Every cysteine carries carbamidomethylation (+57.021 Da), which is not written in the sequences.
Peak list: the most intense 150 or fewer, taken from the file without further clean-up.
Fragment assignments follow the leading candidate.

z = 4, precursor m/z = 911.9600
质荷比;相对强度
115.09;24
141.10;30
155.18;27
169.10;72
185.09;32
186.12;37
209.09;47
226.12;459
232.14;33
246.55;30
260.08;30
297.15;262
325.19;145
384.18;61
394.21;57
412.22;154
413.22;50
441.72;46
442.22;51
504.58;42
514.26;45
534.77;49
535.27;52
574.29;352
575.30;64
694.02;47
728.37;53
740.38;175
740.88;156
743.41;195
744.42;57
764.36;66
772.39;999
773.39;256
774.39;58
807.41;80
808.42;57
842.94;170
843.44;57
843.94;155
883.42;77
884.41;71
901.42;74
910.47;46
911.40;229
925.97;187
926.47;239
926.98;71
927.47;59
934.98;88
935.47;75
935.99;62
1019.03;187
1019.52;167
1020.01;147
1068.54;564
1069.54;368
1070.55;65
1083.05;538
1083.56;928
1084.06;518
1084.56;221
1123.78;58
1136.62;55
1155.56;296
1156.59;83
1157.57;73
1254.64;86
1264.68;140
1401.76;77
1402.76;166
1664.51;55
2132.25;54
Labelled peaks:
ion	m/z
y8	772.39
b20(2+)+i	1083.56
y11	1068.54
b20(2+)	1083.05
b20(2+)+2i	1084.06
int(QP)	226.12
y11+i	1069.54
y6	574.29
y12	1155.56
int(PAQ)	297.15
b17-NH3(2+)	926.47
b20(2+)+3i	1084.56
b17-H2O(2+)	925.97
b19(2+)	1019.03
y15(2+)	740.38
b15(2+)	842.94
b12+i	1402.76
y15(2+)+i	740.88
int(PQVS)	412.22
int(PQV)	325.19
b11	1264.68
b17(2+)	934.98
y13	1254.64
b14(2+)	807.41
y9-NH3	883.42
b12	1401.76
int(AP)	169.10
y11+2i	1070.55
y6+i	575.30
int(SPAQ)	384.18
int(PAQP)	394.21
b15(2+)+i	843.44
b10	1136.62
y11(2+)+i	535.27
y9-NH3(2+)	442.22
int(PQVS)+i	413.22
y11(2+)	534.77
y9-H2O(2+)	441.72
y2	232.14
int(PS)	185.09
int(AP-CO)	141.10
Peptide: ARPEQSQILIQHPDAPSPAQPQVSPAQPTPSTGGR with an M+1 precursor, probability 0.45; else ARPEQSQILIQHPDAPSPAQ(+0.98)PQVSPAQPTPSTGGR, probability 0.40
The extra dalton could be deamidation or an isotope peak.
Organism: Homo sapiens; Precursor neutral mass: 3643.811 Da (M+1 peak)

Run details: Species: Homo sapiens. Fragmentation type: HCD.